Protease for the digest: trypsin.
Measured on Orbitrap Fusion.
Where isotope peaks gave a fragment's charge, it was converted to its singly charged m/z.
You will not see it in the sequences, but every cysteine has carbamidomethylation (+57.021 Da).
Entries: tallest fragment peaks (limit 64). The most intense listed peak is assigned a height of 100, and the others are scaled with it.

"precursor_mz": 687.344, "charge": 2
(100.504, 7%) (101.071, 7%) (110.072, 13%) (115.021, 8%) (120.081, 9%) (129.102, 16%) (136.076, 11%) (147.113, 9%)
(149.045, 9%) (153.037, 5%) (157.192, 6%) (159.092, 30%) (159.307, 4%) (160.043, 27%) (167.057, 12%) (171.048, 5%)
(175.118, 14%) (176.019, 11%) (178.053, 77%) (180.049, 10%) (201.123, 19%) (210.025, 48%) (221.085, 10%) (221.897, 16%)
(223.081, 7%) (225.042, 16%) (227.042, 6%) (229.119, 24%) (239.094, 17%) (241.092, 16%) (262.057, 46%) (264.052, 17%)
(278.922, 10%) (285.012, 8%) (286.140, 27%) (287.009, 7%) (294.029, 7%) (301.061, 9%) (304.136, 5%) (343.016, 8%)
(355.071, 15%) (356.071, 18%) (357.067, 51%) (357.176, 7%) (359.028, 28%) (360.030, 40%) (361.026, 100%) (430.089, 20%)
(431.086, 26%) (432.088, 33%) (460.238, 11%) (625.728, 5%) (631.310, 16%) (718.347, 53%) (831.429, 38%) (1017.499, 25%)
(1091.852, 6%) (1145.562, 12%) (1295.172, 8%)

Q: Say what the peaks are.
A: y1 +R 175.12 | y6 631.31 | y7 +S 718.35 | y8 +L 831.43 | y9 +W 1017.50 | y11 +GA 1145.56 | b2 +VE 229.12 | b3 +G 286.14 | b4 +A 357.18 | a2 201.12 | imm. Q 101.07 | imm. W 159.09

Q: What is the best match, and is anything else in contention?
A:
1. VEGAWLSGQEAAR (99%)

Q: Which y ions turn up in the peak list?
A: y1, y6, y7, y8, y9 and y11.